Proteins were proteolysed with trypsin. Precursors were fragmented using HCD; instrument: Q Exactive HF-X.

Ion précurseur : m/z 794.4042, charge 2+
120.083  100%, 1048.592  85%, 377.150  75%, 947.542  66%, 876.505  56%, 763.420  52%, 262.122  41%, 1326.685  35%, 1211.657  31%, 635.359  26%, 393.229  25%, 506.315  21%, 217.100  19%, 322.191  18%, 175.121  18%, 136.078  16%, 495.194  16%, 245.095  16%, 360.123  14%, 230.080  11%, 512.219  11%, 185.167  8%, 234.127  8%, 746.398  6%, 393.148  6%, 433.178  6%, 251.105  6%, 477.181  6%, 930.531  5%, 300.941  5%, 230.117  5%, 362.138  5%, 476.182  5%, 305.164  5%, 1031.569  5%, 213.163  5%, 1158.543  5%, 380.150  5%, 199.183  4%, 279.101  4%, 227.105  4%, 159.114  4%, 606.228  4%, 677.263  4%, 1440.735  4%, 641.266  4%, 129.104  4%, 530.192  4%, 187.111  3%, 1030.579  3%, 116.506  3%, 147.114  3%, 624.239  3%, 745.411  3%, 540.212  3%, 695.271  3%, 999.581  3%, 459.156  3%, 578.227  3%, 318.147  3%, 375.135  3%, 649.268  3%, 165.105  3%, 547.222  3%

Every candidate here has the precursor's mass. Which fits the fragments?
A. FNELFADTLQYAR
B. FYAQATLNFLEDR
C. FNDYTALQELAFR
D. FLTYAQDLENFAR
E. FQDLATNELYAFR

Answer: C
Totals of matched b and y ions: 4 for A, 2 for B, 16 for C, 3 for D and 4 for E.

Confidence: 99%
Annotation:
  120.083 immonium F
  136.078 immonium Y
  175.121 y1
  230.080 int ND
  234.127 a2
  245.095 b2-NH3
  251.105 int DY-CO
  262.122 b2
  279.101 int DY
  305.164 y2-NH3
  322.191 y2
  360.123 b3-NH3
  362.138 int DYT-H2O
  377.150 b3
  380.150 int DYT
  393.148 int NDY
  393.229 y3
  506.315 y4
  512.219 a4
  540.212 b4
  624.239 b5-NH3
  635.359 y5
  641.266 b5
  695.271 b6-NH3
  745.411 y6-H2O
  746.398 y6-NH3
  763.420 y6
  876.505 y7
  947.542 y8
  1030.579 y9-H2O
  1031.569 y9-NH3
  1048.592 y9
  1211.657 y10
  1326.685 y11
  1440.735 y12